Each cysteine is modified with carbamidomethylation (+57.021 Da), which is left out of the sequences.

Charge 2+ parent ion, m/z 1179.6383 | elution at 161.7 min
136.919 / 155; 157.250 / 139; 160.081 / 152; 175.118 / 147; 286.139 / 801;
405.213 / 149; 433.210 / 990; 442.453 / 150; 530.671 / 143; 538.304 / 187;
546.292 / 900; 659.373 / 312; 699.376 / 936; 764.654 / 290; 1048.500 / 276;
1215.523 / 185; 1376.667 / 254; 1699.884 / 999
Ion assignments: y(1) +R at 175.118, y(7) at 699.376, y(10) +YAD at 1048.500, y(13) +SQI at 1376.667, y(16) +PIL at 1699.884, b(3) +[+42.0106]-TAA at 286.139, b(4) +F at 433.210, b(5) +L at 546.292, b(6) +L at 659.373, a(4) at 405.213
Matches: {"[+42.0106]-TAAFLLPILSQIYADGPGEALR": "weak"}
Measured neutral mass: 2357.262 Da

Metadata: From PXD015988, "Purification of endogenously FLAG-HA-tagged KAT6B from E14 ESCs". Sample: Mus musculus. Recorded for this sample: strain: E14 embryonic stem cells; material: nuclear extract; genotype: endogenous N-terminal FLAG-HA-tagged Kat6b; treatment: FLAG affinity purification, bait KAT6B; extract: anti-FLAG pull-down eluate, in-gel trypsin digest. Digest: trypsin. MS instrument: Orbitrap Fusion Lumos | fragmentation: HCD.